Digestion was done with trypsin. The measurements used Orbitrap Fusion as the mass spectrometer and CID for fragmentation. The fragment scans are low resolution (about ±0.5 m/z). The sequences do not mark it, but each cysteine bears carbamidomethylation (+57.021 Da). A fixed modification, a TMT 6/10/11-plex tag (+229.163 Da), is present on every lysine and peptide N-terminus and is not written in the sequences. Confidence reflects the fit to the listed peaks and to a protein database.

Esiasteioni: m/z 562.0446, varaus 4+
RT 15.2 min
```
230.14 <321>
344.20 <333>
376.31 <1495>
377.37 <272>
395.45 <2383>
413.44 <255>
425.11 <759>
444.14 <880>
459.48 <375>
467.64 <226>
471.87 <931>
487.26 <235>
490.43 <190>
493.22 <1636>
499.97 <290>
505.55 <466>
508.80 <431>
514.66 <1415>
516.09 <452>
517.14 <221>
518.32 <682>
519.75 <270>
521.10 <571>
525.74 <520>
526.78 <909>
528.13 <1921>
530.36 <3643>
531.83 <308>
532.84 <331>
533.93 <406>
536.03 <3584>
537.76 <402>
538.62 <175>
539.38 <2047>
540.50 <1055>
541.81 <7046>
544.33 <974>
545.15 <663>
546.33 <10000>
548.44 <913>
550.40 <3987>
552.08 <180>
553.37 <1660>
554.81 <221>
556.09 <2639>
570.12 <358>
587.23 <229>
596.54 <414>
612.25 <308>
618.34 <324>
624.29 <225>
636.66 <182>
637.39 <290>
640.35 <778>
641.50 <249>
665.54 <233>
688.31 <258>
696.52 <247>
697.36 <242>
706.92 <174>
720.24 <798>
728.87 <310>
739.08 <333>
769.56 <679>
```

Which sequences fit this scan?
1. SKDQHAM[Oxidation]GM[Oxidation]ETYK (almost certain)

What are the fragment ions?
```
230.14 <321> ?
344.20 <333> ?
376.31 <1495> y1
377.37 <272> y1 13C
395.45 <2383> b3^2
413.44 <255> ?
425.11 <759> ?
444.14 <880> b8^3
459.48 <375> ?
467.64 <226> ?
471.87 <931> ?
487.26 <235> ?
490.43 <190> ?
493.22 <1636> b9^3
499.97 <290> ?
505.55 <466> ?
508.80 <431> ?
514.66 <1415> ?
516.09 <452> ?
517.14 <221> ?
518.32 <682> ?
519.75 <270> ?
521.10 <571> ?
525.74 <520> ?
526.78 <909> ?
528.13 <1921> b5^2
530.36 <3643> ?
531.83 <308> ?
532.84 <331> ?
533.93 <406> ?
536.03 <3584> b10^3
537.76 <402> ?
538.62 <175> ?
539.38 <2047> y2
540.50 <1055> ?
541.81 <7046> ?
544.33 <974> ?
545.15 <663> ?
546.33 <10000> ?
548.44 <913> ?
550.40 <3987> ?
552.08 <180> ?
553.37 <1660> ?
554.81 <221> ?
556.09 <2639> ?
570.12 <358> ?
587.23 <229> ?
596.54 <414> ?
612.25 <308> ?
618.34 <324> ?
624.29 <225> ?
636.66 <182> ?
637.39 <290> ?
640.35 <778> y3
641.50 <249> y3 13C
665.54 <233> ?
688.31 <258> ?
696.52 <247> ?
697.36 <242> ?
706.92 <174> ?
720.24 <798> ?
728.87 <310> y10^2
739.08 <333> ?
769.56 <679> y4
```